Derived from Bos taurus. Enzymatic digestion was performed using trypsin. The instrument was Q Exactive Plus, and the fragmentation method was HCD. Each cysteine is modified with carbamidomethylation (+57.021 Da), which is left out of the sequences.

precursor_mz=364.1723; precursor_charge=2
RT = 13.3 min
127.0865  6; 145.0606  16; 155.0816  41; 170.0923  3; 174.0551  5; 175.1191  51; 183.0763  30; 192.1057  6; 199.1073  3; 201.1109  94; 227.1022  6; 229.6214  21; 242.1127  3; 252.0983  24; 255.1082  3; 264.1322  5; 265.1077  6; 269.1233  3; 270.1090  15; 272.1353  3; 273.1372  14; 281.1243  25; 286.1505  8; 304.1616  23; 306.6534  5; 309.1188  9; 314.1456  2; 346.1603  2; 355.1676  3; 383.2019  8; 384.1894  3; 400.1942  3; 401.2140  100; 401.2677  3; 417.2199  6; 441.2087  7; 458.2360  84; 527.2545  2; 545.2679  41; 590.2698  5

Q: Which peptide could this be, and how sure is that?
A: [Gln->pyro-Glu]-QASGPER
ID confidence: very strong, 99%

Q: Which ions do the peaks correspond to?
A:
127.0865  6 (?); 145.0606  16 (internal SG); 155.0816  41 (a2); 170.0923  3 (?); 174.0551  5 (?); 175.1191  51 (y1); 183.0763  30 (b2); 192.1057  6 (?); 199.1073  3 (internal PE-CO); 201.1109  94 (?); 227.1022  6 (internal PE); 229.6214  21 (y4²⁺); 242.1127  3 (a3); 252.0983  24 (b3-H2O); 255.1082  3 (?); 264.1322  5 (y5-H2O²⁺); 265.1077  6 (?); 269.1233  3 (?); 270.1090  15 (b3); 272.1353  3 (?); 273.1372  14 (y5²⁺); 281.1243  25 (?); 286.1505  8 (y2-H2O); 304.1616  23 (y2); 306.6534  5 (?); 309.1188  9 (b4-H2O); 314.1456  2 (?); 346.1603  2 (?); 355.1676  3 (precursor-H2O²⁺); 383.2019  8 (y3-H2O); 384.1894  3 (y3-NH3); 400.1942  3 (?); 401.2140  100 (y3); 401.2677  3 (?); 417.2199  6 (?); 441.2087  7 (y4-NH3); 458.2360  84 (y4); 527.2545  2 (y5-H2O); 545.2679  41 (y5); 590.2698  5 (?)